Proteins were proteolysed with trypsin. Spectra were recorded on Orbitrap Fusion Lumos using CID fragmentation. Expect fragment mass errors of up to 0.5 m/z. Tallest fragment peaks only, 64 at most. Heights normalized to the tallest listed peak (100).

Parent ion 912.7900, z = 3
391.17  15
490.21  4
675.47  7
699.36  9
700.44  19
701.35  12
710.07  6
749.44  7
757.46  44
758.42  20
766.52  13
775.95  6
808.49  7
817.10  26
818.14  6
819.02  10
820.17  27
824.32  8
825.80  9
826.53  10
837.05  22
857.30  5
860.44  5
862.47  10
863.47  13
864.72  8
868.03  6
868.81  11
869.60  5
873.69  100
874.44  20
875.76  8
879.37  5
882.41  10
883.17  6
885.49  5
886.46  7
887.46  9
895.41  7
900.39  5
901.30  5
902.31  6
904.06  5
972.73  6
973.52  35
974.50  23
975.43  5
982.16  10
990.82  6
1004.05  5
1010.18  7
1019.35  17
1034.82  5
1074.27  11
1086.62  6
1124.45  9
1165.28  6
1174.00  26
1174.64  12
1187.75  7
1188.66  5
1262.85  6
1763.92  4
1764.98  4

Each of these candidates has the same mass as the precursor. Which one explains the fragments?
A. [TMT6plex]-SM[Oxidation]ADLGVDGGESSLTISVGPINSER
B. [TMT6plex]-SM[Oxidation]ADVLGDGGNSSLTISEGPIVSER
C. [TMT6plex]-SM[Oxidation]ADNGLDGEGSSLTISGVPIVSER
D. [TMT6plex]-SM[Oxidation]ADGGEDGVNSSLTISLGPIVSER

B = [TMT6plex]-SM[Oxidation]ADVLGDGGNSSLTISEGPIVSER. Ion matches (b and y): 3 for A, 13 for B, 4 for C and 5 for D.

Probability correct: 0.99
Peaks accounted for: {"y3": 391.17, "y4": 490.21, "b12²⁺": 675.47, "y6": 700.44, "y6 13C": 701.35, "b13-H2O²⁺": 710.07, "b5": 749.44, "y7": 757.46, "y7 13C": 758.42, "b14-H2O²⁺": 766.52, "b15-H2O²⁺": 817.10, "b15²⁺": 825.80, "b6": 862.47, "b16-H2O²⁺": 873.69, "b16²⁺": 882.41, "y8": 886.46, "y9": 973.52, "y9 13C": 974.50, "b19-H2O²⁺": 1010.18, "b19²⁺": 1019.35, "y10": 1086.62, "b21²⁺": 1124.45, "b22²⁺": 1174.00, "y11": 1187.75, "y11 13C": 1188.66, "b16": 1763.92, "b16 13C": 1764.98}